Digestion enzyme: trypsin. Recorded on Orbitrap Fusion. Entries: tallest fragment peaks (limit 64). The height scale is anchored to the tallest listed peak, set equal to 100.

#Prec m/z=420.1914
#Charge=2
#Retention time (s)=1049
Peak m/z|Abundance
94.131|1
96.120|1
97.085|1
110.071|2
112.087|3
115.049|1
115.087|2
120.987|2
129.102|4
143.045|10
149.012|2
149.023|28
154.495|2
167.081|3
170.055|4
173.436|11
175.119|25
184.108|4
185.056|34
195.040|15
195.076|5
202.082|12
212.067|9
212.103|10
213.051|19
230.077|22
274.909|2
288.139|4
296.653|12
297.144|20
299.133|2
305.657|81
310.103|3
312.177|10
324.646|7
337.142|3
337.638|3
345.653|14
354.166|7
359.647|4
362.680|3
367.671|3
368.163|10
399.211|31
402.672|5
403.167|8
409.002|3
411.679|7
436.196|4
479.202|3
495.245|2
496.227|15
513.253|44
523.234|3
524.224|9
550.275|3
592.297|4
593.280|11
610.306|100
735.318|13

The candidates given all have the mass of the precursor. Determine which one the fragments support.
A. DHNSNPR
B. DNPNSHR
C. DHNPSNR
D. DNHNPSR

B, namely DNPNSHR.

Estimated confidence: very high, 99%
Matched peaks: 175.12 y1+; 312.18 y2+; 399.21 y3+; 513.25 y4+; 610.31 y5+; 305.66 y5++; 362.68 y6++; 230.08 b2+; 495.25 y4-H2O+; 496.23 y4-NH3+; 592.30 y5-H2O+; 593.28 y5-NH3+; 296.65 y5-H2O++; 297.14 y5-NH3++; 354.17 y6-NH3++; 212.07 b2-H2O+; 213.05 b2-NH3+; 310.10 b3-NH3+; 202.08 a2+; 299.13 a3+; 411.68 precursor-NH3++; 184.11 internal NP-CO; 212.10 internal NP; 436.20 internal PNSH; 110.07 imm(H); 112.09 imm(R-NH3)